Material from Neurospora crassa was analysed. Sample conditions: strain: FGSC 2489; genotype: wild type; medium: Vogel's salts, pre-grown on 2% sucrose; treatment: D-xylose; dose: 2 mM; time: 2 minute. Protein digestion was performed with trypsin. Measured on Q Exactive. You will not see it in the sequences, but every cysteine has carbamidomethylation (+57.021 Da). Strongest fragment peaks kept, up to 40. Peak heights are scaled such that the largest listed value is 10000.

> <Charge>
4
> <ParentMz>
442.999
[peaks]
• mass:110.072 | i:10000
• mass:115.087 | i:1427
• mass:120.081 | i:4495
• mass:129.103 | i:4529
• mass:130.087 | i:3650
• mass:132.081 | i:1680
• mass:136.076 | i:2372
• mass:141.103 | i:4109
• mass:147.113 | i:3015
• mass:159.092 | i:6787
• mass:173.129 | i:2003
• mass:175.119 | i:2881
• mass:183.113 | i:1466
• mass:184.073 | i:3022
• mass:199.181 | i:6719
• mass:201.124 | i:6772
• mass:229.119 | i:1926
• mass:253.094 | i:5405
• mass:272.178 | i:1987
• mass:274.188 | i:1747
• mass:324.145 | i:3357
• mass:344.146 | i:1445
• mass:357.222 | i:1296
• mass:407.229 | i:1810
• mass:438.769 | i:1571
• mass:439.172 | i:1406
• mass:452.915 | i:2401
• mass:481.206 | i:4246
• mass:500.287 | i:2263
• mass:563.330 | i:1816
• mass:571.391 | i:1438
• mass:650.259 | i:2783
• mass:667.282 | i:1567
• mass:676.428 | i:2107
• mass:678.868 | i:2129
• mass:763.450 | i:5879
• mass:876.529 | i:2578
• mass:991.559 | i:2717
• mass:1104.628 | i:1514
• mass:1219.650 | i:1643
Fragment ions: 147.11 (y1); 407.23 (y3); 563.33 (y4); 763.45 (y6); 876.53 (y7); 438.77 (y7++); 991.56 (y8); 678.87 (y11++); 452.92 (y11+++); 129.10 (y1-H2O); 130.09 (y1-NH3); 199.18 (a2); 173.13 (int LS-CO); 183.11 (int LS-H2O); 201.12 (int LS); 229.12 (int DL); 253.09 (int HD); 324.15 (int WH); 344.15 (int DLD); 357.22 (int SIR); 439.17 (int WHD); 481.21 (int HDLD); 110.07 (Imm-H); 136.08 (Imm-Y); 159.09 (Imm-W)
Shortlist:
* LLWHDLDLSIRPYK	very high
PTMs: none | Cleavages seen: 7 of 13 | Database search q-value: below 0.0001 | Taxon: Neurospora crassa | Order not shown by the fragments: L1-W3, H4-L6, S9-I10, P12-Y13